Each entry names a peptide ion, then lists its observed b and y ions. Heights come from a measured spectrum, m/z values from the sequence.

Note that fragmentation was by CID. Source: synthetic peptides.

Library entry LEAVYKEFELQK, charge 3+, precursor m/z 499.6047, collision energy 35
243.134 [0.11] (b2),
314.171 [0.02] (b3),
542.787 [0.08] (y8^2+),
592.322 [0.09] (y9^2+),
627.840 [1.00] (y10^2+),
692.361 [0.15] (y11^2+)

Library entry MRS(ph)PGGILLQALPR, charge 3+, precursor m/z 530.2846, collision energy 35
175.119 [0.04] (y1),
228.650 [0.03] (y4^2+),
272.172 [0.68] (y2),
276.604 [0.02] (b4^2+),
288.149 [0.03] (b2),
292.679 [0.12] (y5^2+),
349.221 [0.33] (y6^2+),
385.256 [0.71] (y3),
390.167 [0.09] (b7^2+),
405.763 [0.23] (y7^2+),
446.709 [0.34] (b8^2+),
455.147 [0.15] (b3),
456.293 [0.86] (y4),
462.305 [0.05] (y8^2+),
490.816 [0.08] (y9^2+),
503.251 [1.00] (b9^2+),
519.327 [0.15] (y10^2+),
552.200 [0.03] (b4),
567.853 [0.89] (y11^2+),
584.352 [0.94] (y5),
602.799 [0.93] (b11^2+),
609.221 [0.02] (b5),
659.341 [0.92] (b12^2+),
666.243 [0.05] (b6),
697.436 [0.25] (y6),
707.867 [0.04] (b13^2+),
729.403 [0.03] (y13^2+),
779.327 [0.23] (b7),
810.520 [0.06] (y7),
892.411 [0.22] (b8),
1005.495 [0.10] (b9)

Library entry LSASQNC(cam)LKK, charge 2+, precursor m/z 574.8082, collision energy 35
201.123 [0.15] (b2),
275.208 [0.08] (y2),
359.193 [0.04] (b4),
388.292 [0.19] (y3),
439.232 [0.27] (y7^2+),
474.750 [0.96] (y8^2+),
518.266 [1.00] (y9^2+),
548.323 [0.27] (y4),
662.365 [0.46] (y5),
790.424 [0.19] (y6),
874.409 [0.15] (b8),
877.456 [0.38] (y7),
948.493 [0.27] (y8),
1002.504 [0.12] (b9),
1035.525 [0.04] (y9)

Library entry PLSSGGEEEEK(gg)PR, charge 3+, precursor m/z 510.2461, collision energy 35
175.119 [0.06] (y1),
211.144 [0.14] (b2),
257.658 [0.07] (y3^2+),
272.172 [0.77] (y2),
298.176 [0.08] (b3),
322.180 [0.05] (y4^2+),
385.208 [0.05] (b4),
386.701 [0.05] (y5^2+),
442.230 [0.21] (b5),
451.222 [0.08] (y6^2+),
499.251 [0.05] (b6),
514.310 [0.12] (y3),
515.744 [0.05] (y7^2+),
544.254 [0.03] (y8^2+),
572.765 [0.08] (y9^2+),
616.281 [0.11] (y10^2+),
628.294 [0.25] (b7),
629.283 [0.29] (b11^2+),
643.352 [0.46] (y4),
659.797 [1.00] (y11^2+),
716.339 [0.24] (y12^2+),
757.336 [0.22] (b8),
772.395 [0.23] (y5),
886.379 [0.10] (b9),
901.437 [0.06] (y6),
1015.421 [0.05] (b10)

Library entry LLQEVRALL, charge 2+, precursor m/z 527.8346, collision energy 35
227.175 [0.10] (b2),
245.186 [0.09] (y2),
286.200 [0.02] (y5^2+),
316.223 [0.05] (y3),
350.721 [0.02] (y6^2+),
355.234 [0.03] (b3),
370.227 [0.06] (b6^2+),
405.745 [0.37] (b7^2+),
414.751 [0.16] (y7^2+),
462.287 [1.00] (b8^2+),
471.293 [0.25] (y8^2+),
472.324 [0.21] (y4),
484.277 [0.18] (b4),
571.393 [0.02] (y5),
583.345 [0.01] (b5),
700.435 [0.03] (y6),
739.446 [0.04] (b6),
810.483 [0.23] (b7),
828.494 [0.18] (y7),
923.567 [0.10] (b8),
941.578 [0.02] (y8)

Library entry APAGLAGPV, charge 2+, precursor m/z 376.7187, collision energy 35
118.086 [0.04] (y1),
169.097 [0.03] (b2),
215.139 [0.18] (y2),
240.134 [0.02] (b3),
272.160 [0.15] (y3),
297.156 [0.13] (b4),
343.198 [0.79] (y4),
410.240 [1.00] (b5),
456.282 [0.04] (y5),
481.277 [0.20] (b6),
513.303 [0.04] (y6),
538.298 [0.34] (b7),
584.340 [0.03] (y7),
635.351 [0.11] (b8)

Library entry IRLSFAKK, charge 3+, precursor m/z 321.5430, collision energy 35
147.113 [0.24] (y1),
173.626 [0.14] (y3^2+),
192.142 [0.02] (b3^2+),
235.658 [0.21] (b4^2+),
247.160 [0.41] (y4^2+),
270.192 [0.22] (b2),
275.208 [0.25] (y2),
290.676 [0.10] (y5^2+),
309.192 [0.25] (b5^2+),
344.711 [0.03] (b6^2+),
346.245 [1.00] (y3),
347.218 [0.30] (y6^2+),
383.277 [0.23] (b3),
408.758 [0.04] (b7^2+),
425.269 [0.58] (y7^2+),
470.309 [0.79] (b4),
493.313 [0.50] (y4),
580.345 [0.05] (y5),
617.377 [0.12] (b5),
688.414 [0.05] (b6)

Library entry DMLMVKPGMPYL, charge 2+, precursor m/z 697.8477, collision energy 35
247.075 [0.07] (b2),
295.165 [0.06] (y2),
359.685 [0.03] (b6^2+),
360.159 [0.19] (b3),
392.218 [0.36] (y3),
408.211 [0.03] (b7^2+),
436.722 [0.04] (b8^2+),
452.752 [0.09] (y8^2+),
491.199 [0.24] (b4),
502.242 [0.04] (b9^2+),
518.272 [0.09] (y9^2+),
523.258 [0.06] (y4),
550.769 [0.09] (b10^2+),
574.814 [0.18] (y10^2+),
580.280 [0.04] (y5),
590.268 [0.64] (b5),
632.300 [1.00] (b11^2+),
640.334 [0.84] (y11^2+),
677.333 [0.42] (y6),
718.363 [0.06] (b6),
805.428 [0.72] (y7),
815.415 [0.06] (b7),
872.437 [0.04] (b8),
904.496 [0.45] (y8),
1003.477 [0.55] (b9),
1035.537 [0.22] (y9),
1100.530 [0.04] (b10),
1148.621 [0.06] (y10),
1263.593 [0.03] (b11)

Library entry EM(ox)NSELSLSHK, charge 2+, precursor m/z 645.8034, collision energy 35
277.085 [0.09] (b2),
284.172 [0.12] (y2),
371.204 [0.35] (y3),
391.128 [0.05] (b3),
478.160 [0.05] (b4),
484.288 [0.23] (y4),
507.764 [0.17] (y9^2+),
571.320 [1.00] (y5),
572.751 [0.08] (b10^2+),
581.282 [0.41] (y10^2+),
607.203 [0.08] (b5),
684.404 [0.70] (y6),
720.287 [0.06] (b6),
807.319 [0.05] (b7),
813.446 [0.33] (y7),
900.479 [0.24] (y8),
920.403 [0.05] (b8),
1007.435 [0.03] (b9),
1014.521 [0.44] (y9),
1144.494 [0.18] (b10)

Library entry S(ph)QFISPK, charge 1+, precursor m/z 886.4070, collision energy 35
296.064 [0.02] (b2),
331.198 [0.66] (y3),
443.133 [0.21] (b3),
444.282 [0.31] (y4),
556.217 [0.11] (b4),
591.350 [0.44] (y5),
643.249 [0.13] (b5),
719.409 [1.00] (y6),
740.302 [0.05] (b6)